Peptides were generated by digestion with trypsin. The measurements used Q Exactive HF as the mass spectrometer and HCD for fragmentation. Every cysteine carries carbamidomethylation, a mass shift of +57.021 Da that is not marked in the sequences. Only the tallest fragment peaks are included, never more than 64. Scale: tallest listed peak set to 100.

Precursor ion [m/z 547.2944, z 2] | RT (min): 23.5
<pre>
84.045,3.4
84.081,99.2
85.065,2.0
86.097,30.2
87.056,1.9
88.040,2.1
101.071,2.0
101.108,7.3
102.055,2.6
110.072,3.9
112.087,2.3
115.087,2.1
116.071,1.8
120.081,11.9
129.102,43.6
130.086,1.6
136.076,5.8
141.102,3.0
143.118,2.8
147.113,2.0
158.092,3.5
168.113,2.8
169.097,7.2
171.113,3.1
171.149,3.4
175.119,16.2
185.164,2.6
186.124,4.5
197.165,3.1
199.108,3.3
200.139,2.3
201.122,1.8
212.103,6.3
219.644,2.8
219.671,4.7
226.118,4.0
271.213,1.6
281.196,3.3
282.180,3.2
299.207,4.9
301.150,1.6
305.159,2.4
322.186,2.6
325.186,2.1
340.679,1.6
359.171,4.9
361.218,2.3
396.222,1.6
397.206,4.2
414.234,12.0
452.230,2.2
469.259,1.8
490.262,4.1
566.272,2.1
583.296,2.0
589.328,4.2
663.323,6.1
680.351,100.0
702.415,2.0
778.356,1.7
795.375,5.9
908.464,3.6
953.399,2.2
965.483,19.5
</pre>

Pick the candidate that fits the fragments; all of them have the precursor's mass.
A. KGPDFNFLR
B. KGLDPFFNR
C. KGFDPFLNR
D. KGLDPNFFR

D, i.e. KGLDPNFFR. Matched b and y ions by option: 4 for A, 10 for B, 4 for C and 12 for D.

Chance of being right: 0.99
Annotated peaks: 84.081: imm(K-NH3), 86.097: imm(L/I), 87.056: imm(N), 88.040: imm(D), 101.108: a1, 112.087: imm(R-NH3), 120.081: imm(F), 143.118: GL-CO internal, 158.092: y1-NH3, 168.113: b2-H2O, 169.097: b2-NH3, 171.113: GL internal, 175.119: y1, 186.124: b2, 199.108: b4-NH3 2+, 212.103: PN internal, 271.213: a3, 281.196: b3-H2O, 282.180: b3-NH3, 299.207: b3, 305.159: y2-NH3, 322.186: y2, 340.679: y5 2+, 359.171: PNF internal, 396.222: b4-H2O, 397.206: b4-NH3, 414.234: b4, 452.230: y3-NH3, 469.259: y3, 566.272: y4-NH3, 583.296: y4, 663.323: y5-NH3, 680.351: y5, 778.356: y6-NH3, 795.375: y6, 908.464: y7, 965.483: y8